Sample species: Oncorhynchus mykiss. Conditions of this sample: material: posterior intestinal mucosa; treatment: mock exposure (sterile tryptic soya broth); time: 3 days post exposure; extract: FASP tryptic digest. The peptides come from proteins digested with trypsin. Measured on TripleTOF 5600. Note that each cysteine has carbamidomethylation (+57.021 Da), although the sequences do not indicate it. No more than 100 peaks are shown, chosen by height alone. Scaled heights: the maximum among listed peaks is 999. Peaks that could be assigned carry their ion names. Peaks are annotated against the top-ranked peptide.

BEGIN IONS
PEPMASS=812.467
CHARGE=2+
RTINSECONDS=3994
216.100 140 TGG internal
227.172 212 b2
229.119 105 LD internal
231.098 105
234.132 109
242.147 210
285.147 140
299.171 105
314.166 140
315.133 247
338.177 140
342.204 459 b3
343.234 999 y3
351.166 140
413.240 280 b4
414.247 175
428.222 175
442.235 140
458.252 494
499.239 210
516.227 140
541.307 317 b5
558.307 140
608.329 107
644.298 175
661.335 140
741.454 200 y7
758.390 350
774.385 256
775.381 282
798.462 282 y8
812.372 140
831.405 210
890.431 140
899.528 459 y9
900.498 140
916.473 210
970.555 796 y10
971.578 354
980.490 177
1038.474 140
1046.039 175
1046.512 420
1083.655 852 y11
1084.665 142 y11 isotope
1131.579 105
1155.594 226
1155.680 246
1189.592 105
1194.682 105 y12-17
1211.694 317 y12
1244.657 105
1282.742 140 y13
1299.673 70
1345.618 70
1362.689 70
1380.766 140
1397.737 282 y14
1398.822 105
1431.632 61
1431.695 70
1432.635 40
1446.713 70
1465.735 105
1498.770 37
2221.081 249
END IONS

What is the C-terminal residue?
Lysine [K].

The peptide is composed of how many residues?
Length: 16 residues.

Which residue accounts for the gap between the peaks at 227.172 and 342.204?
gap=115.032; residue=aspartate (D); residue mass=115.027

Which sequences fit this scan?
LLDAQLATGGIIDPVK (very high)